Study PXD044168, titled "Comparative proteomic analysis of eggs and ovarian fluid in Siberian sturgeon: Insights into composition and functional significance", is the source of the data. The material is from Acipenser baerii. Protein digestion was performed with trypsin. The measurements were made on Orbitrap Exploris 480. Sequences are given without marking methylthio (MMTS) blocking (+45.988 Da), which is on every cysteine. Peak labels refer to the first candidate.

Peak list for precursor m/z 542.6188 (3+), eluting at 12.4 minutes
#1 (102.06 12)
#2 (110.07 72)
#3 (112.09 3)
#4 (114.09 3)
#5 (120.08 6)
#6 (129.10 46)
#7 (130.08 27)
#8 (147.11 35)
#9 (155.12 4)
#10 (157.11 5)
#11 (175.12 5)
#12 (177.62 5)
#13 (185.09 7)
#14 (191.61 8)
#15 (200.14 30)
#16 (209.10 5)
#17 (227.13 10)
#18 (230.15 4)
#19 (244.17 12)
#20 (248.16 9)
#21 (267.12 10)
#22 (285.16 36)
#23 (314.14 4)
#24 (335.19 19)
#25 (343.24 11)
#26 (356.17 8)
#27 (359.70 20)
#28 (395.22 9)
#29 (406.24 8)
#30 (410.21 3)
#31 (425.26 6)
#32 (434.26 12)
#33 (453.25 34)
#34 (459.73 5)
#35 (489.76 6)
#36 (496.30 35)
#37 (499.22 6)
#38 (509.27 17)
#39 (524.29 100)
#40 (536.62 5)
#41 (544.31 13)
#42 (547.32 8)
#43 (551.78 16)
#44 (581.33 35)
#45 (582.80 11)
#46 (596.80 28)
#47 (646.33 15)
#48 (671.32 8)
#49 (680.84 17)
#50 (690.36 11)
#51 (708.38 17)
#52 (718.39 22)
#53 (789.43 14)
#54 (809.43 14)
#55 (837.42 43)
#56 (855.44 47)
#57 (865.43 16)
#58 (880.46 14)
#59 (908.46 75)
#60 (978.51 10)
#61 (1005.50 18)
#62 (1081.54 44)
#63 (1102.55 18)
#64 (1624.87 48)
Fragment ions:
b5: 524.29
b9: 908.46
immonium H: 110.07
y1-H2O: 129.10
b8: 837.42
y1: 147.11
y5: 581.33
a5: 496.30
b4: 453.25
b11^2+: 596.80
y6: 718.39
y6^2+: 359.70
y3: 335.19
y9: 1005.50
y10: 1102.55
b13-H2O^2+: 680.84
b7: 708.38
y10^2+: 551.78
b12^2+: 646.33
a9: 880.46
a8: 809.43
y7: 789.43
immonium E: 102.06
y4: 434.26
b7-H2O: 690.36
b4^2+: 227.13
y7^2+: 395.22
y2: 248.16
internal AHF: 356.17
b3^2+: 191.61
internal PS: 185.09
a4: 425.26
immonium F: 120.08
parent-H2O^3+: 536.62
internal AH: 209.10
y8^2+: 459.73
internal PSE: 314.14
y2-H2O: 230.15
b8-H2O^2+: 410.21
immonium R-NH3: 112.09
Rank 1: RQPAAPSEAHFVSTK, high
Modified residues: none; Formula: C71H112N22O22; Monoisotopic mass: 1624.8322 Da; Error: +1.5 ppm; Share of listed intensity explained: 68%; Observed mass: 1624.835 Da